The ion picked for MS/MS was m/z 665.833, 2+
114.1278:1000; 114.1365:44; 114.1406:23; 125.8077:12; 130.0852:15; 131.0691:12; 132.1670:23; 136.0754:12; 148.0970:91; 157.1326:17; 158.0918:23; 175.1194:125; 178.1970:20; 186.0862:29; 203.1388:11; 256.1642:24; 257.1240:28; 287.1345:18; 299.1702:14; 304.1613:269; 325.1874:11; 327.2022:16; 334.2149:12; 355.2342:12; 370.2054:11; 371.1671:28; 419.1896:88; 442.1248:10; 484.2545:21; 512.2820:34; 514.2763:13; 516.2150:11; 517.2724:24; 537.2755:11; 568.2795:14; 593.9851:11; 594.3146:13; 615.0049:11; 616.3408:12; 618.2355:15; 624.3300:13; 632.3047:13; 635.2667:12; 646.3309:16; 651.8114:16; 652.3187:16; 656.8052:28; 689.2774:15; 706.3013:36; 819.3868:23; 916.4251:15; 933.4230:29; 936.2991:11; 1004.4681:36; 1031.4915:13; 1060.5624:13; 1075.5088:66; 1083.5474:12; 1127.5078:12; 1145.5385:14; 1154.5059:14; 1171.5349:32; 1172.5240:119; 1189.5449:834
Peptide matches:
  (me2)-INAANIATDDER 0.90
Elemental formula: C54H91N17O22; Theoretical neutral mass: 1329.6525 Da; Share of listed intensity explained: 81%; Cleavages seen: 10 of 11; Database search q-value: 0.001; Source protein: Sodium/potassium-transporting ATPase subunit beta-2 (Atp1b2, P14231); Observed mass: 1329.651 Da; Stretches of unproven order: T8-D9
Fragment ions:
  114.1278 a1
  158.0918 y1-17
  175.1194 y1
  186.0862 int. NA
  256.1642 b2
  257.1240 int. NAA
  287.1345 y2-17
  299.1702 int. ANI
  304.1613 y2
  327.2022 b3
  371.1671 int. NAAN
  419.1896 y3
  512.2820 b5
  618.2355 y5-17
  635.2667 y5
  689.2774 y6-17
  706.3013 y6
  819.3868 y7
  933.4230 y8
  1004.4681 y9
  1075.5088 y10
  1171.5349 y11-18
  1172.5240 y11-17
  1189.5449 y11

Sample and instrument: Sampled organism(s): Mus musculus. The proteins underwent trypsin digestion. Spectra were recorded on LTQ Orbitrap using HCD fragmentation.